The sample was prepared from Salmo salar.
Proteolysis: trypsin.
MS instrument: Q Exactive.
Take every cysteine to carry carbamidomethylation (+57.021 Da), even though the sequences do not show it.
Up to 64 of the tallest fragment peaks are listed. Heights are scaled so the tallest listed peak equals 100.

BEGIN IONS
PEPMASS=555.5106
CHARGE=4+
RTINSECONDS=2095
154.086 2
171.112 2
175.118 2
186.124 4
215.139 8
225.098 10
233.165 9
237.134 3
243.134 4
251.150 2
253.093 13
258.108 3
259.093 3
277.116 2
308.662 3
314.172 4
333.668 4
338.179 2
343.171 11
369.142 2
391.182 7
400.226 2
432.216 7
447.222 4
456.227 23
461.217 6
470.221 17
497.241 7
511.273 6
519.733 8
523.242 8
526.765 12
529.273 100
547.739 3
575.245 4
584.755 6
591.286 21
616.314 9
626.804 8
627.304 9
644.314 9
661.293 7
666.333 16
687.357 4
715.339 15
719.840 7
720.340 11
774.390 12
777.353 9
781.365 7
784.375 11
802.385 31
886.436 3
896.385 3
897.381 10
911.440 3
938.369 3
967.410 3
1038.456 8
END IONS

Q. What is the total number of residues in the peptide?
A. 20 residues long.

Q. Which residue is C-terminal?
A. It is glutamate (E).

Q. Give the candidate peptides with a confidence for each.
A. ADRPGFASHLEAADDHPRQE
Reliability: confident, 99%
Next best: n/a

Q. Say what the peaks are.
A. 529.273 [y4]; 802.385 [b8]; 591.286 [b11^2]; 470.221 [b9^2]; 666.333 [y5]; 715.339 [b7]; 253.093 [int. DH]; 774.390 [a8]; 526.765 [b10^2]; 784.375 [b8-18]; 720.340 [b14^2 isotope]; 343.171 [b3]; 225.098 [int. SH]; 777.353 [b15^2]; 616.314 [a6]; 627.304 [b12^2 isotope]; 644.314 [b6]; 1038.456 [y9]; 626.804 [b12^2]; 519.733 [y9^2]; 215.139 [int. LE-28]; 497.241 [b5]; 719.840 [b14^2]; 391.182 [y6^2]; 432.216 [y3]; 781.365 [y6]; 461.217 [b9-18^2]; 243.134 [int. LE]; 314.172 [int. LEA]; 575.245 [y10-18^2]; 333.668 [y5^2]; 687.357 [a7]; 967.410 [y8]; 896.385 [y7]; 259.093 [y2-17]; 258.108 [y2-18]; 251.150 [int. HL]; 338.179 [int. SHL]

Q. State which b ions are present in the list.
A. b3, b5, b6, b7, b8, b9, b10, b11, b12, b14 and b15.

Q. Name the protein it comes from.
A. Integrin beta (ITB1, C0HBK5), residues 743 to 762.